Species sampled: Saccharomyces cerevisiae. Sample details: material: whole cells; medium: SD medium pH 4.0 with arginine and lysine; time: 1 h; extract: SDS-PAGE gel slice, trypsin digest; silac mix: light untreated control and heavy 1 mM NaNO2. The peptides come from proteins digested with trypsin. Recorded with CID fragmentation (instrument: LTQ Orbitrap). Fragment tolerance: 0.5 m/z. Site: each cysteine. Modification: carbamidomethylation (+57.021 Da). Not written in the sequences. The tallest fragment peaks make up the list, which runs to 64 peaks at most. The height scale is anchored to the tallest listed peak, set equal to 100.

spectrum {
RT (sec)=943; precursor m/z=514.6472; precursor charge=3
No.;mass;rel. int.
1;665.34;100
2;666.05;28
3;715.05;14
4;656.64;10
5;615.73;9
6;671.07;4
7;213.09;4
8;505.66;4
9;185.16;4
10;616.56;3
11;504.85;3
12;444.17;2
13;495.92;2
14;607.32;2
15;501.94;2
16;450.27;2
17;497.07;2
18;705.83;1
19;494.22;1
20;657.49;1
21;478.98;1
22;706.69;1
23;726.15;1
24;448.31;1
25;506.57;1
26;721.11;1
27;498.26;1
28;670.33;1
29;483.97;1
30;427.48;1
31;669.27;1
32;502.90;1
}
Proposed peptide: IVVNEK(+4)ESQDLK(+4)K(+4)
Chance of being right: 0.85
Not ruled out: something else, probability 0.15
Modifications: a SILAC label on K6, a SILAC label on K12 and a SILAC label on K13 | Chemical formula: C66H104[2H]12N18O23 | Precursor error: -1.1 ppm | Explained intensity: 67% | Backbone bonds with an ion: 3 of 12 | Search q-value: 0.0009 | From protein: 5'-3' exoribonuclease 1 (XRN1, P22147) | Position in protein: 1460-1472 | Precursor neutral mass: 1540.920 Da | Order not shown by the fragments: N4-K13
Explained peaks: 185.16 -> a2, 213.09 -> b2, 444.17 -> y11³⁺, 615.73 -> y10²⁺, 656.64 -> y11-H2O²⁺, 665.34 -> y11²⁺, 715.05 -> y12²⁺